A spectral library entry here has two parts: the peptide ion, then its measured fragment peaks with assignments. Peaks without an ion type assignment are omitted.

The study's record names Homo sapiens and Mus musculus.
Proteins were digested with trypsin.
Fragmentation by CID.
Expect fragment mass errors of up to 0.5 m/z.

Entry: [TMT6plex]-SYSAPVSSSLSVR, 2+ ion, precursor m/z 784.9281
* 452.3;122 <a2>
* 480.0;187 <b2>
* 539.2;101 <a3>
* 561.2;89 <y5>
* 567.1;524 <b3>
* 638.1;515 <b4>
* 639.2;163 <b4 iso1>
* 735.4;180 <b5 or y7>
* 775.9;999 <precursor-18^2>
* 834.5;424 <y8>
* 921.2;84 <b7>
* 931.3;871 <y9>
* 932.5;363 <y9 iso1>
* 1002.5;251 <y10>
* 1003.3;97 <y10 iso1>
* 1077.5;96 <b9-18>
* 1089.4;285 <y11>
* 1252.5;111 <y12>
* 1277.4;76 <b11-18>
Match probability: 99%

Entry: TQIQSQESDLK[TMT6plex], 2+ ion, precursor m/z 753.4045
* 230.0;200 <b2>
* 343.2;155 <b3>
* 376.2;858 <y1>
* 377.3;132 <y1 iso1>
* 471.2;144 <b4>
* 489.4;494 <y2>
* 540.2;94 <b5-18>
* 558.2;150 <b5>
* 604.4;286 <y3>
* 629.9;208 <y9-18^2>
* 639.0;999 <y9^2>
* 668.3;101 <b6-18>
* 686.1;206 <b6>
* 691.4;710 <y4>
* 692.5;142 <y4 iso1>
* 797.2;74 <b7-18>
* 815.2;225 <b7>
* 820.5;744 <y5>
* 821.5;157 <y5 iso1>
* 902.4;77 <b8>
* 931.4;80 <y6-17>
* 948.4;387 <y6>
* 949.4;96 <y6 iso1>
* 999.3;65 <b9-18>
* 1017.4;258 <b9>
* 1018.3;121 <b9 iso1>
* 1035.4;981 <y7>
* 1036.6;446 <y7 iso1>
* 1112.3;115 <b10-18>
* 1130.4;470 <b10>
* 1131.4;187 <b10 iso1>
* 1146.5;104 <y8-17>
* 1163.5;641 <y8>
* 1164.6;155 <y8 iso1>
* 1276.4;323 <y9>
* 1277.3;136 <y9 iso1>
Match probability: 99%